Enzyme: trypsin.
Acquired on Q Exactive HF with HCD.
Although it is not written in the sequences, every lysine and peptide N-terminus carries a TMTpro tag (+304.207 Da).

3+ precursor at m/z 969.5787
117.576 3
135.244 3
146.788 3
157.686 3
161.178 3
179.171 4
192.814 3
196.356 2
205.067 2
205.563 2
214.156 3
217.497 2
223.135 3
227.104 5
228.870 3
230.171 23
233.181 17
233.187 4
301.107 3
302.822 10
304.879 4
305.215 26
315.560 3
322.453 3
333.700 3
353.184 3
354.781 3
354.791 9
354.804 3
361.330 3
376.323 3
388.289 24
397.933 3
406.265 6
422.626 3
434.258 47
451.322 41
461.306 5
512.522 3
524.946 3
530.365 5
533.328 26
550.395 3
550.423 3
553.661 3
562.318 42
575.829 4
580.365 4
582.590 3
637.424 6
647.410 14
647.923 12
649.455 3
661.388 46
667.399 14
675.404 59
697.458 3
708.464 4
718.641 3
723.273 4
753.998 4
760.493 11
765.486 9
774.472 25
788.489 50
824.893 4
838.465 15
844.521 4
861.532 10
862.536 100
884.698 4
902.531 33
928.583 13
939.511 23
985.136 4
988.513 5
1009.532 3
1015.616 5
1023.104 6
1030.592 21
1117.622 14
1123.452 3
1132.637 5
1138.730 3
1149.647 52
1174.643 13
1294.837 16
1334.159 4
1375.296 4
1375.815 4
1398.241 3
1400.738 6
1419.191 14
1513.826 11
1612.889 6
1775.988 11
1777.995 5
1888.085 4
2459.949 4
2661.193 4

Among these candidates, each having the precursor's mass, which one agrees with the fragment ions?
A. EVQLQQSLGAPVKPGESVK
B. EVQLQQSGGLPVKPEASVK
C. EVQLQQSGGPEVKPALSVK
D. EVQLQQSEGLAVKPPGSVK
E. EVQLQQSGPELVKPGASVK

E, i.e. EVQLQQSGPELVKPGASVK. Series b and y, matched ions: 10 for A, 12 for B, 11 for C, 10 for D and 22 for E.

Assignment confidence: 99%
Annotation: [(227.104, "internal-PE"), (305.215, "tag ion"), (406.265, "a1+"), (434.258, "b1+"), (451.322, "y1+"), (530.365, "internal-KP"), (533.328, "b2+"), (550.395, "y2+"), (637.424, "y3+"), (647.923, "y7++"), (661.388, "b3+"), (697.458, "y8++"), (708.464, "y4+"), (753.998, "y9++"), (765.486, "y5+"), (774.472, "b4+"), (844.521, "y6-H2O+"), (862.536, "y6+"), (902.531, "b5+"), (1023.104, "b13++"), (1030.592, "b6+"), (1117.622, "b7+"), (1174.643, "b8+"), (1294.837, "y7+"), (1400.738, "b10+"), (1513.826, "b11+"), (1612.889, "b12+")]
Likely also present: EQLLPITGNSEK (2+, m/z 969.07): b2+ 562.318, y2+ 580.365, y3+ 667.399, b3+ 675.404, b4+ 788.489, y5+ 838.465, y6+ 939.511, y8+ 1149.647, y10+ 1375.815